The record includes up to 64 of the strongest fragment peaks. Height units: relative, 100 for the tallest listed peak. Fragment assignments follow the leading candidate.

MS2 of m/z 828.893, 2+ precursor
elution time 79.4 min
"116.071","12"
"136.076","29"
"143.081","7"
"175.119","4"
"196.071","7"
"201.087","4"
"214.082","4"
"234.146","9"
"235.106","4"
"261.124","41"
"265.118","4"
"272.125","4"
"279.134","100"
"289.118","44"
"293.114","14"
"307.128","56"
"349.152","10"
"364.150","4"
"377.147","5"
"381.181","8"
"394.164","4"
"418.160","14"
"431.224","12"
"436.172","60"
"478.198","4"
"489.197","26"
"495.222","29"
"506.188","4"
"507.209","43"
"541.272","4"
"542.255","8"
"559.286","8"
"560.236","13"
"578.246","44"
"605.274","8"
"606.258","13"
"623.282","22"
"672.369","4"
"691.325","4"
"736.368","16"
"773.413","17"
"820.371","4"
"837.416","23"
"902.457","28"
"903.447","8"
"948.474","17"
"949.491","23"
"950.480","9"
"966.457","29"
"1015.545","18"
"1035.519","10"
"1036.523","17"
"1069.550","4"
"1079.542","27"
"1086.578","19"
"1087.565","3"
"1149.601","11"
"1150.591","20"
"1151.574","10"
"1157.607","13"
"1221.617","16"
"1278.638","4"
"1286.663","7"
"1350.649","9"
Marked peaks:
a2 279.134
b3 436.172
b2 307.128
b5 578.246
b2-H2O 289.118
b4 507.209
Y immonium 136.076
y8 966.457
y4 495.222
y8-CH4SO 902.457
y9 1079.542
b4-H2O 489.197
y7 837.416
y5 623.282
y10 1150.591
y10-CH4SO 1086.578
y9-CH4SO 1015.545
y7-CH4SO 773.413
y11 1221.617
y6 736.368
int(YE) 293.114
b3-H2O 418.160
b5-H2O 560.236
y5-NH3 606.258
y4-CH4SO 431.224
a1 116.071
y12 1350.649
y2 234.146
y5-CH4SO 559.286
y3 381.181
y5-H2O 605.274
int(AA) 143.081
y12-CH4SO 1286.663
b7 820.371
int(EAA) 272.125
y4-NH3 478.198
y6-CH4SO 672.369
int(EA) 201.087
b6 691.325
int(YE-CO) 265.118
y3-NH3 364.150
Shortlist: {"[+42.0106]-TYEAALETIQNM[+15.9949]SK": "strong, 90%"}
Modified residues: acetylation on the N-terminus and oxidation on M12; Molecular formula: C70H113N17O27S; Theoretical neutral mass: 1655.7713 Da; Bonds covered: 11 of 13; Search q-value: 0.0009; Protein match: 26S proteasome non-ATPase regulatory subunit 11 (PSMD11, O00231); Position in protein: 396-409; Measured neutral mass: 1655.771 Da; Order not fixed by the main ion series: T1-Y2, S13-K14

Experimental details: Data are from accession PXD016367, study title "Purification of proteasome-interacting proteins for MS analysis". In terms of species, the sample is from Homo sapiens. Sample details: strain: HCT116; material: cells; genotype: PSMD6-EGFP-3xFLAG knock-in (homozygous); treatment: formaldehyde cross-linking 0.2%; extract: anti-FLAG pull-down, FLAG peptide elution. enzyme=trypsin. Acquisition: HCD on Q Exactive.